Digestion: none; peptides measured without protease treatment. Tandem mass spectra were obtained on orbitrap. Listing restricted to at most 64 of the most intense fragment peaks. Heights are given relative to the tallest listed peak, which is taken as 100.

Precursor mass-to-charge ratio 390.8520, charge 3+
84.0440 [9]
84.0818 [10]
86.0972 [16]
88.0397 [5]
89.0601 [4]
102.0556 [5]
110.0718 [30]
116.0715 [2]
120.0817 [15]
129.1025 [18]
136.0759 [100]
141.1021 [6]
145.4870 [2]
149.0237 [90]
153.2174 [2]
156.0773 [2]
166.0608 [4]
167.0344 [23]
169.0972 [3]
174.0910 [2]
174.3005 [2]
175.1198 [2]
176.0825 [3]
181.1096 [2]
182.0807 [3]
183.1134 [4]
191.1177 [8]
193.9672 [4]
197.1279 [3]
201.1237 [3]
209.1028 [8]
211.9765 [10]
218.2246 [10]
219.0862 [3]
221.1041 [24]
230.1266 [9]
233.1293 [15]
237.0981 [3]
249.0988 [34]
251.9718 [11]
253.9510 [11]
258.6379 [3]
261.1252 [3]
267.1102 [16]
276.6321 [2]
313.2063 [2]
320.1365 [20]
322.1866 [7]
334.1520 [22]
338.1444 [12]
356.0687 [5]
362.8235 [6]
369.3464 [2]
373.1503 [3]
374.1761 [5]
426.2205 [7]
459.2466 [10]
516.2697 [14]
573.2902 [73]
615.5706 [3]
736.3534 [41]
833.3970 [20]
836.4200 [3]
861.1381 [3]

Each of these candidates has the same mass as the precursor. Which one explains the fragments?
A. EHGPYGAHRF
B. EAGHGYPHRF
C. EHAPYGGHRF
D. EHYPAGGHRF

Answer: C

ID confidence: 99%
Ions assigned: Imm-Y = 136.0759, y5+ = 573.2902, y6+ = 736.3534, b2-H2O+ = 249.0988, Imm-H = 110.0718, b3-H2O+ = 320.1365, y7+ = 833.3970, b2+ = 267.1102, int(PY-CO) = 233.1293, Imm-F = 120.0817, y4+ = 516.2697, b3+ = 338.1444, y3+ = 459.2466, Imm-E-H2O = 84.0440, y3++ = 230.1266, int(HA) = 209.1028, y2+ = 322.1866, int(AP-CO) = 141.1021, a1+ = 102.0556, int(AP) = 169.0972, y4++ = 258.6379, int(PY) = 261.1252, int(HA-CO) = 181.1096